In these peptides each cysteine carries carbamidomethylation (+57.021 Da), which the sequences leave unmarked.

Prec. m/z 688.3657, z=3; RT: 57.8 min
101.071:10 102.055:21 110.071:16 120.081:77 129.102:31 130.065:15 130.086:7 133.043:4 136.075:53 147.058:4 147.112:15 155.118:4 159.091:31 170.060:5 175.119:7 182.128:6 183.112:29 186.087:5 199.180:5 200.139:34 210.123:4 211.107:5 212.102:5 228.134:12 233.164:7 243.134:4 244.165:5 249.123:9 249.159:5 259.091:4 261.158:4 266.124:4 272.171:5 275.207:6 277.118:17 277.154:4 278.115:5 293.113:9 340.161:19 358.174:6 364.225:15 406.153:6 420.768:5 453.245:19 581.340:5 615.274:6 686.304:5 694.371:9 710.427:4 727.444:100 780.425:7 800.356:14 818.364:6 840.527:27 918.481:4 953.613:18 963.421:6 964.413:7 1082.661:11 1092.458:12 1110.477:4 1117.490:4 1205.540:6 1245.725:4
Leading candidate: QVFEEANYEIIPNQIKK
Confidence: 99%
Other contenders: -
Formula: C94H147N23O29; Error: +0.9 ppm; Share of listed intensity explained: 76%; Bond coverage: 9 of 16; Species: Homo sapiens; Measured neutral mass: 2062.075 Da; Order not fixed by the main ion series: Q1-V2, F3-E4, E5-N7, P12-I15
Identified fragments:
101.071	a1
102.055	immonium E
120.081	immonium F
129.102	y1-H2O
130.086	y1-NH3
136.075	immonium Y
147.112	y1
186.087	int AN
200.139	a2
210.123	b2-H2O
211.107	b2-NH3
212.102	int PN
228.134	b2
243.134	int EI
249.123	int FE-CO
259.091	int EE
275.207	y2
277.118	int FE
278.115	int NY
293.113	int YE
340.161	int PNQ
358.174	b3-NH3
364.225	y6^2+
420.768	y7^2+
453.245	int IPNQ
581.340	int PNQIK
615.274	b5-H2O
727.444	y6
780.425	y13^2+
800.356	b7-H2O
818.364	b7
840.527	y7
918.481	y15^2+
953.613	y8
963.421	b8-H2O
1082.661	y9
1092.458	b9-H2O
1110.477	b9
1205.540	b10-H2O
1245.725	y10

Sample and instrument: Sample: Homo sapiens. Experimental condition: material: ejaculated spermatozoa. Digested with trypsin. Peptide fragmentation: HCD.